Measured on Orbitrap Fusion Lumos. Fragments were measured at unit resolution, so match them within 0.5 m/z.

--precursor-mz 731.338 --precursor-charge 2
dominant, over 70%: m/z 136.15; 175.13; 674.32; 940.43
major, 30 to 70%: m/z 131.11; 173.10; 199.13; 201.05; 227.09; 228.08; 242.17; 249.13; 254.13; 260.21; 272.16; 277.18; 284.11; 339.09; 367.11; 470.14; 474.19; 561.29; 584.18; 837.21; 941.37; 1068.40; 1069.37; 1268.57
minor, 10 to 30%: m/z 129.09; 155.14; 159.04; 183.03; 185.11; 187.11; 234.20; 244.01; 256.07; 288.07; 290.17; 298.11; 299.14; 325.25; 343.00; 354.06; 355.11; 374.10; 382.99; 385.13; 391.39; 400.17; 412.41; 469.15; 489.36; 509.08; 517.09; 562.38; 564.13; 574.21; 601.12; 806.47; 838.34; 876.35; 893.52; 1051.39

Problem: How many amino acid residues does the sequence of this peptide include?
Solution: It contains 12 residues.

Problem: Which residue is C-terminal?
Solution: R (arginine).

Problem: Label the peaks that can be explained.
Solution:
136.15,immonium Y
175.13,y1
183.03,b2-H3PO4
290.17,y2
385.13,y3-H2O
474.19,y4
561.29,y5
562.38,y5 M+1
674.32,y6
837.21,y7
940.43,y8
941.37,y8 M+1
1051.39,y9-NH3
1068.40,y9
1069.37,y9 M+1

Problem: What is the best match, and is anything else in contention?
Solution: LS(ph)IQCYLSALDR (fairly confident)

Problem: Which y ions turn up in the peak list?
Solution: y1, y2, y4, y5, y6, y7, y8 and y9.

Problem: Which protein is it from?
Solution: Hydroxymethylglutaryl-CoA synthase, cytoplasmic (Hmgcs1, P17425), residues 220 to 231.

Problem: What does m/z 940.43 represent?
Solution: m/z 940.43 is labelled y8, which refers to the last 8 residues (CYLSALDR), charge 1+.